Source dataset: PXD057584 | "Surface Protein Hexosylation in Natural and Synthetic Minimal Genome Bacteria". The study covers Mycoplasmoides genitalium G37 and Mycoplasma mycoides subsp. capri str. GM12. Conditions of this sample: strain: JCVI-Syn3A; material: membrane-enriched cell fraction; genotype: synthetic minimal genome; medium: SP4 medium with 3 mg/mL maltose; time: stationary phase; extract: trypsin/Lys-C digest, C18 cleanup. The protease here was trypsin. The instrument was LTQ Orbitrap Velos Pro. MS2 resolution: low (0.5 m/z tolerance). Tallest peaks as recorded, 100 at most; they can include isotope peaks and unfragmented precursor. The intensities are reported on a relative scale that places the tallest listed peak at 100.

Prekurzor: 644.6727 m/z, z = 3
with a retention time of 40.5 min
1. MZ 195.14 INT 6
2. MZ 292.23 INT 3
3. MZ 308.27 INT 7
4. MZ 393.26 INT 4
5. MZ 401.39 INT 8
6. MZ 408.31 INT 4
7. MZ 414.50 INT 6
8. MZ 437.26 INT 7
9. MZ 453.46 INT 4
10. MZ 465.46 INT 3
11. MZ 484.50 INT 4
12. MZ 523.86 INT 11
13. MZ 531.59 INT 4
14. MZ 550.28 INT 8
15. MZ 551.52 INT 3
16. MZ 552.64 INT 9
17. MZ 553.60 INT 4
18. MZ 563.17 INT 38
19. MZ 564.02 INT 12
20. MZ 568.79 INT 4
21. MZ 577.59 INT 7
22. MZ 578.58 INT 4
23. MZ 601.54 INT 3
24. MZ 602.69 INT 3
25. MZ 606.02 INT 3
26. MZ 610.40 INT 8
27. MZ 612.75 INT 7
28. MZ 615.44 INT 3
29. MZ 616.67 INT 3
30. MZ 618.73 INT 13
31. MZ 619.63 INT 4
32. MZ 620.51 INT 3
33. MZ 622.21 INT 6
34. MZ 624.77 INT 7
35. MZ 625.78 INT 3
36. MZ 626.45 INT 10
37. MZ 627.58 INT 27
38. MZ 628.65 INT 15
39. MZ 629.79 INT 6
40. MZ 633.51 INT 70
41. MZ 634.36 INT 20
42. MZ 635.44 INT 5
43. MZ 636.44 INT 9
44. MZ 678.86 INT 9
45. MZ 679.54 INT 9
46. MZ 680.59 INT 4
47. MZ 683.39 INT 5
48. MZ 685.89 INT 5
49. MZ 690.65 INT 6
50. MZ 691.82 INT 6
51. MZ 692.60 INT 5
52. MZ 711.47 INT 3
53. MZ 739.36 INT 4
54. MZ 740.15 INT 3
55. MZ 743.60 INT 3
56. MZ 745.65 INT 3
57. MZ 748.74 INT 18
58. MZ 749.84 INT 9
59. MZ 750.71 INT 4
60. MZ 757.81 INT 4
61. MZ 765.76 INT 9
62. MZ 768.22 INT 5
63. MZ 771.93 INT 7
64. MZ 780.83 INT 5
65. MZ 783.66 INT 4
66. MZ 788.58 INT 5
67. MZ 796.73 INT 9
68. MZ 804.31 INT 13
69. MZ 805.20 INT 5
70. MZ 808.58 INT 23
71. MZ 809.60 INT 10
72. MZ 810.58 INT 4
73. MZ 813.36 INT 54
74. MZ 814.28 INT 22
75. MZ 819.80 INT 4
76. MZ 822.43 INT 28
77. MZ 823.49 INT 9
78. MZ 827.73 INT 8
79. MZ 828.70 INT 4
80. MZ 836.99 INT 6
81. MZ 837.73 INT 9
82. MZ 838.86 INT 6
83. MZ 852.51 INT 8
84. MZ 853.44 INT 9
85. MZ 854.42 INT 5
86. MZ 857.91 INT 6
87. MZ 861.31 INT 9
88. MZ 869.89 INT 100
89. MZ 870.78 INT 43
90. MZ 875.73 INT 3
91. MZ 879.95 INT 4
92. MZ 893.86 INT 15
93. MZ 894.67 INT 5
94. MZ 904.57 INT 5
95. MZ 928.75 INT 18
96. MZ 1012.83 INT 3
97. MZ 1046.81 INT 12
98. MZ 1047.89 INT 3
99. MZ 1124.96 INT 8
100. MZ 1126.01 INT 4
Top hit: GHIELEEPVTHIWMLK (almost certain, 99%)
Modifications: none
Calculated mass: 1930.9975 Da
Precursor error: -0.6 ppm
Observed mass: 1930.996 Da
Peptide ends: one end was not made by the enzyme
Stretches of unproven order: G1-H2, P8-V9, W13-L15
Fragment matches:
ion	m/z
y4	577.59
y5	690.65
y6	827.73
y7	928.75
y9++	563.17
y10++	627.58
y12++	748.74
y13++	813.36
y14++	869.89
b2	195.14
b3	308.27
b4	437.26
b5	550.28
b6	679.54
b7	808.58
b15++	893.86
y10-H2O++	618.73
y13-H2O++	804.31
b6 isotope	680.59
b7 isotope	809.60
y6 isotope	828.70